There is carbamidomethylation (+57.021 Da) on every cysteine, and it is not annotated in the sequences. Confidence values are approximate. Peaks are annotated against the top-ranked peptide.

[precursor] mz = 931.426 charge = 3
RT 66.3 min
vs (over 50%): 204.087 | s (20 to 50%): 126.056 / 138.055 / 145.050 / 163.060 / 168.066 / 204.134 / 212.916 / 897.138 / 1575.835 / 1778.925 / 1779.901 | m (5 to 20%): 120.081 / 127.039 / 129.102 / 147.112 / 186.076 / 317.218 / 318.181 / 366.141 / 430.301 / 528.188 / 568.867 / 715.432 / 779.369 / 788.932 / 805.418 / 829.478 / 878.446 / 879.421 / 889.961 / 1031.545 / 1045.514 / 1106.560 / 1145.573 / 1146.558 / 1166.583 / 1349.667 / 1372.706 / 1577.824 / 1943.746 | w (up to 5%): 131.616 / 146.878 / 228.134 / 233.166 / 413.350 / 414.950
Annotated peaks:
mz,ion
147.112,y1 +K
204.134,y2 +G
317.218,y3 +I
430.301,y4 +L
715.432,y7 +GDI
829.478,y8 +N
1031.545,y10 +DS
1145.573,y11 +N
318.181,b3 +GIF
1146.558,b11
1372.706,b13 +LI
129.102,y1-H2O
138.055,oxonium HexNAc fragment
168.066,oxonium HexNAc-2H2O
186.076,oxonium HexNAc-H2O
204.087,oxonium HexNAc
366.141,oxonium HexHexNAc
528.188,oxonium Hex2HexNAc
889.961,Y1++
1575.835,Y0
1778.925,Y1
228.134,internal IN
120.081,Imm-F
Possible peptides:
1) GIFIN(+1216.42)DSNGDILIGK (prob. 90%)
Mods: an N-glycan of composition HexNAc2Hex5 on N5; Chemical formula: C116H190N20O58; Calculated monoisotopic mass: 2791.2533 Da; Intensity explained: 57%; Species: Danio rerio; Measured neutral mass: 2791.256 Da

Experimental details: The material is from Danio rerio. Peptides were generated by digestion with trypsin. Fragmentation: HCD; instrument: Q Exactive HF.